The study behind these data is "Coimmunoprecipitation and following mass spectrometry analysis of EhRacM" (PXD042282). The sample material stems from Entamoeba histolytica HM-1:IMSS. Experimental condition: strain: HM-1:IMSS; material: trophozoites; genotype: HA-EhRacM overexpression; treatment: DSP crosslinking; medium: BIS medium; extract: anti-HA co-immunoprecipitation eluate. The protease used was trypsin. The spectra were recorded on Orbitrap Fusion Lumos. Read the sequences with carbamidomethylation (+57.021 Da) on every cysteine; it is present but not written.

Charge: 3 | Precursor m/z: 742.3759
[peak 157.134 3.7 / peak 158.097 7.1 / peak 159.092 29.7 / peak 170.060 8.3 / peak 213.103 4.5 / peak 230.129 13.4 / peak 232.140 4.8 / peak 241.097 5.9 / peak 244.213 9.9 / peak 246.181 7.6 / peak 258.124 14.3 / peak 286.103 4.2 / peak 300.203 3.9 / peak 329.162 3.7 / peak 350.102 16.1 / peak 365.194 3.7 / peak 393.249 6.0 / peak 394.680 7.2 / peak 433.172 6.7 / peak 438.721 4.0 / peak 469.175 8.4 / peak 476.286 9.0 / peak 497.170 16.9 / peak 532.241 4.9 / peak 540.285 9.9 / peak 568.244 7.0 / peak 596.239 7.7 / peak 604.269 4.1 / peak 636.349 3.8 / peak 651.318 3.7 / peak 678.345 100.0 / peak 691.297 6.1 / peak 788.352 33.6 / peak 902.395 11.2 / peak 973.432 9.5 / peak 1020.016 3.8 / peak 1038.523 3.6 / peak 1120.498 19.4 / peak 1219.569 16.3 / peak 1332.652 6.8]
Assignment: WAATVLNHLVFANPSNEEGR
Estimated confidence: near certain
PTMs: none
Chemical formula: C99H149N29O30
Calculated monoisotopic mass: 2224.1025 Da
Bond coverage: 12 of 19
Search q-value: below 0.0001
Protein: Alkyl sulfatase, putative (EHI_086530, C4M8Z0)
Protein positions: 448-467
Taxon: Entamoeba histolytica
Observed mass: 2224.106 Da
Fragment matches: 159.092 is imm(W); 230.129 is a(2)+; 232.140 is y(2)+; 258.124 is b(2)+; 329.162 is b(3)+; 365.194 is internal-LNH; 394.680 is y(7)++; 438.721 is b(8)-NH3++; 604.269 is y(5)+; 691.297 is y(6)+; 788.352 is y(7)+; 902.395 is y(8)+; 973.432 is y(9)+; 1020.016 is y(19)++; 1120.498 is y(10)+; 1219.569 is y(11)+; 1332.652 is y(12)+